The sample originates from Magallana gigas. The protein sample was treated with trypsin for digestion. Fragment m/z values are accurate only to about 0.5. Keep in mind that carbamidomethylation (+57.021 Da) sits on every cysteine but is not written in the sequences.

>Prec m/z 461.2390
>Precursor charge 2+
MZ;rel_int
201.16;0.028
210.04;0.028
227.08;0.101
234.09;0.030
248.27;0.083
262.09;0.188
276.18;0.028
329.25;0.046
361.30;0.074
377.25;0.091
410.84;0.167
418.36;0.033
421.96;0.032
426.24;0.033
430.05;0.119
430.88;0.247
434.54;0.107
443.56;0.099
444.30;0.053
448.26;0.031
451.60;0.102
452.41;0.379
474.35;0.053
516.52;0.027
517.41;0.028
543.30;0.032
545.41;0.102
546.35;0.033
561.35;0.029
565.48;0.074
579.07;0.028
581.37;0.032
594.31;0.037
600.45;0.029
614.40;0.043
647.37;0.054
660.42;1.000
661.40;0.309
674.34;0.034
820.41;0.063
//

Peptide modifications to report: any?
No reportable modification.

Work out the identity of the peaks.
- 248.27: y2 +TK
- 361.30: y3 +L
- 474.35: y4 +L
- 545.41: y5 +A
- 660.42: y6 +D
- 820.41: y7 +C
- 410.84: y7^2
- 262.09: b2 +TC
- 377.25: b3 +D
- 448.26: b4 +A
- 561.35: b5 +L
- 674.34: b6 +L
- 430.05: b4-H2O
- 543.30: b5-H2O
- 234.09: a2
- 452.41: prec-H2O^2
- 546.35: y5 M+1
- 661.40: y6 M+1

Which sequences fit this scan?
TCDALLTK
How sure: 99%